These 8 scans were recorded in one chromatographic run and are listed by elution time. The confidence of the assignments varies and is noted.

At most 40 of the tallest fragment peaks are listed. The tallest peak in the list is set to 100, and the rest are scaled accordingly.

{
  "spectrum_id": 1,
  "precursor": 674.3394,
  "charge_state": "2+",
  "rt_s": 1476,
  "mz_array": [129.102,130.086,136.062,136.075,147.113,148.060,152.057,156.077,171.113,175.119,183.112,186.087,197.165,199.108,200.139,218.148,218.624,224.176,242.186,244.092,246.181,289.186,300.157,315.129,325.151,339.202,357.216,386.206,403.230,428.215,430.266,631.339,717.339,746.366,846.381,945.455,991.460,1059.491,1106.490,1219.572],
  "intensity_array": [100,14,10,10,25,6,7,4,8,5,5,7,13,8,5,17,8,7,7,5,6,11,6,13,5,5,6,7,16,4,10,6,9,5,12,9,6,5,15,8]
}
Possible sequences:
  KLDSSADEVNAAK	confident, 99%
Modified residues: none
Annotated peaks:
y1-H2O	129.102
y1-NH3	130.086
y1	147.113
NA internal	186.087
y2-H2O	200.139
y2	218.148
b2-H2O	224.176
b2	242.186
y3	289.186
b3-H2O	339.202
b3	357.216
y4-NH3	386.206
y4	403.230
y6	631.339
b7	717.339
y7	746.366
b8	846.381
b9	945.455
y10	991.460
b10	1059.491
y11	1106.490
y12	1219.572

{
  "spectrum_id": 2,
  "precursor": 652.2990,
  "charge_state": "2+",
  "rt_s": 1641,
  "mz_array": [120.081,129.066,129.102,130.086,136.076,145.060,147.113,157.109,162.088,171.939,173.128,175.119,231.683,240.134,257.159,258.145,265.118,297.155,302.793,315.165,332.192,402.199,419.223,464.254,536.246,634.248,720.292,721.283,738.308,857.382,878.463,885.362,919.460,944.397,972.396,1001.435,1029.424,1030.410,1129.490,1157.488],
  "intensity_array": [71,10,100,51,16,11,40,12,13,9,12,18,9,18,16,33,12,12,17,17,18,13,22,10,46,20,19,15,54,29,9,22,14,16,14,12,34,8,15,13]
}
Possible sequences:
  RTYDDSFSGQK	confident, 99%
Modified residues: none
Annotated peaks:
Imm-F	120.081
y1-H2O	129.102
y1-NH3	130.086
Imm-Y	136.076
SG internal	145.060
y1	147.113
y2-H2O	257.159
y2-NH3	258.145
TY internal	265.118
y3-NH3	315.165
y3	332.192
y4-NH3	402.199
y4	419.223
b4	536.246
b5-NH3	634.248
b6-H2O	720.292
b6-NH3	721.283
b6	738.308
a7	857.382
b7	885.362
b8	972.396
a9	1001.435
b9	1029.424
y10-H2O	1129.490
b10	1157.488

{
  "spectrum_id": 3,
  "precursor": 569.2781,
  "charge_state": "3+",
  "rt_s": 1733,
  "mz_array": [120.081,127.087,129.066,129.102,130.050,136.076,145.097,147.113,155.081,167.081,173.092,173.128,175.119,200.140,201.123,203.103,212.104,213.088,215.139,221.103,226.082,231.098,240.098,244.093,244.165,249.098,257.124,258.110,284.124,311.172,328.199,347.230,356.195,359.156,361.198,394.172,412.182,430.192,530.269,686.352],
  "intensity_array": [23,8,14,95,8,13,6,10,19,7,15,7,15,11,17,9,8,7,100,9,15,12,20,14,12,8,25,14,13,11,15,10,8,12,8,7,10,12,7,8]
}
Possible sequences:
  ATEQATEQATEQAKLS	possible, 60%
Annotated peaks:
a2	145.097
b2-H2O	155.081
b2	173.092
y2-H2O	201.123
b3-H2O	284.124
y3	347.230
b4-H2O	412.182
b4	430.192

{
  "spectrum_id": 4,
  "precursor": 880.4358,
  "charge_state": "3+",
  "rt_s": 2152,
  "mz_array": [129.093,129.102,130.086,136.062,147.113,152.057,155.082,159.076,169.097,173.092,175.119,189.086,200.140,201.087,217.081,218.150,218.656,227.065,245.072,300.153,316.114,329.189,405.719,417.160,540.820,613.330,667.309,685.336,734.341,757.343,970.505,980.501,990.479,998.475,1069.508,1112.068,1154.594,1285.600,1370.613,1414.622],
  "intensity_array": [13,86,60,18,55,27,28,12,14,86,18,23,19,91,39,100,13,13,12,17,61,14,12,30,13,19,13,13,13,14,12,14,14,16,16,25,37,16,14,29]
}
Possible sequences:
  AEDTPAVSRTEAGEAPVERAPSAEAK	probable, 90%
Modified residues: none
Annotated peaks:
y1-H2O	129.102
y1-NH3	130.086
y1	147.113
SA internal	159.076
PA internal	169.097
a2	173.092
DT-CO internal	189.086
y2-H2O	200.140
b2	201.087
DT internal	217.081
y2	218.150
b3	316.114
b4	417.160
y12(2+)	613.330
b15-H2O(2+)	734.341
y22(2+)	1112.068
b13	1285.600

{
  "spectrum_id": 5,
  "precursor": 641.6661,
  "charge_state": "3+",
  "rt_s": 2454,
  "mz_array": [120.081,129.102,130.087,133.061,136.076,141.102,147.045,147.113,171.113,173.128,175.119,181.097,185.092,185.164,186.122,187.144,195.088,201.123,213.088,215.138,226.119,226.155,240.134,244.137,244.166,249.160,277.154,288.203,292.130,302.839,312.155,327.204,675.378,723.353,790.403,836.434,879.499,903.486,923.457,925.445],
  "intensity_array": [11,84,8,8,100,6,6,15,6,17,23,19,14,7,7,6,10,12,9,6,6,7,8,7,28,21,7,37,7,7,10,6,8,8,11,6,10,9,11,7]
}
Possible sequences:
  YQSLSDPTKLDSGKDLR	probable, 90%
Modified residues: none
Annotated peaks:
Imm-Y	136.076
y1	175.119
y2	288.203
b2	292.130
PTK internal	327.204
y6	675.378
y7	790.403
y8	903.486

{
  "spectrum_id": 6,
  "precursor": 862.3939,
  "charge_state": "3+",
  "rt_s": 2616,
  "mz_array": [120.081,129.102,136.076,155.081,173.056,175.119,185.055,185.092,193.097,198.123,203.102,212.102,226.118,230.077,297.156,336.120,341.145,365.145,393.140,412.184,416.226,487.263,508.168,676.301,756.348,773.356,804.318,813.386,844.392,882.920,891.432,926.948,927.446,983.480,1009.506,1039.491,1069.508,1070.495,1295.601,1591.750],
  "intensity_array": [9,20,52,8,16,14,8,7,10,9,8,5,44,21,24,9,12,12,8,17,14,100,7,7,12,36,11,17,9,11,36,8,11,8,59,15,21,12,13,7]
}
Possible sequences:
  DGGYDPQAPPGSRYDPVGPGDAPSGR	probable, 90%
Modified residues: none
Annotated peaks:
Imm-Y	136.076
PG internal	155.081
b2	173.056
y1	175.119
PS internal	185.092
PQ-CO internal	198.123
GPG internal	212.102
PQ internal	226.118
b3	230.077
PQA internal	297.156
GYD internal	336.120
DPQ internal	341.145
a4	365.145
b4	393.140
DPQA internal	412.184
y4	416.226
y5	487.263
b5	508.168
PGSRYD internal	676.301
b8	804.318
y9	813.386
y18-NH3(2+)	882.920
y18(2+)	891.432
y19(2+)	926.948
y19(2+) iso1	927.446
y11	1009.506

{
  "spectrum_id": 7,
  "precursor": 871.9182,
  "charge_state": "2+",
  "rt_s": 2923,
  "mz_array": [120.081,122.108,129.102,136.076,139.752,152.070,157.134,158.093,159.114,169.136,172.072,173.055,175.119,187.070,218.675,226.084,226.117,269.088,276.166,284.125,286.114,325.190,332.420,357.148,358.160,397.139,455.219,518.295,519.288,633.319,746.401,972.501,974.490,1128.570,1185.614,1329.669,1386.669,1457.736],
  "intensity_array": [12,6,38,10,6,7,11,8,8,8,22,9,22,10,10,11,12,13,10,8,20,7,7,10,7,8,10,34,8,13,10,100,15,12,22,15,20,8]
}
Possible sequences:
  NGNAGGSGGVPELDELTR	confident, 99%
Modified residues: none
Annotated peaks:
y1-NH3	158.093
b2	172.072
y1	175.119
b3-NH3	269.088
y2	276.166
b3	286.114
b4	357.148
ELD internal	358.160
b5-NH3	397.139
y4	518.295
y5	633.319
y6	746.401
y8	972.501
y10	1128.570
y11	1185.614
y13	1329.669
y14	1386.669
y15	1457.736

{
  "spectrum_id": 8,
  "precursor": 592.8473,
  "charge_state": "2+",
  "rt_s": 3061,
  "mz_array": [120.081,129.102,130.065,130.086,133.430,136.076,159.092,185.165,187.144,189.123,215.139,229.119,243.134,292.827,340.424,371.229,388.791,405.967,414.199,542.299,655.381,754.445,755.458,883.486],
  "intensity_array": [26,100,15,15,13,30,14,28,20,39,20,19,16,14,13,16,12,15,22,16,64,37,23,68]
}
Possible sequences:
  IKEAGGVVELVA	probable, 90%
Modified residues: none
Annotated peaks:
y2	189.123
b3	371.229
b7	655.381
b8	754.445
b9	883.486

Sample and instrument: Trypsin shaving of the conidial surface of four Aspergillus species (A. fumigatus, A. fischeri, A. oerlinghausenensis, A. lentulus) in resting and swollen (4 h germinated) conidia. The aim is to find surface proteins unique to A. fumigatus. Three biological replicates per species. Experimental condition: material: conidial surface peptides (trypsin shaving); medium: potato dextrose agar. The digestion used trypsin. The mass spectrometer was Q Exactive HF.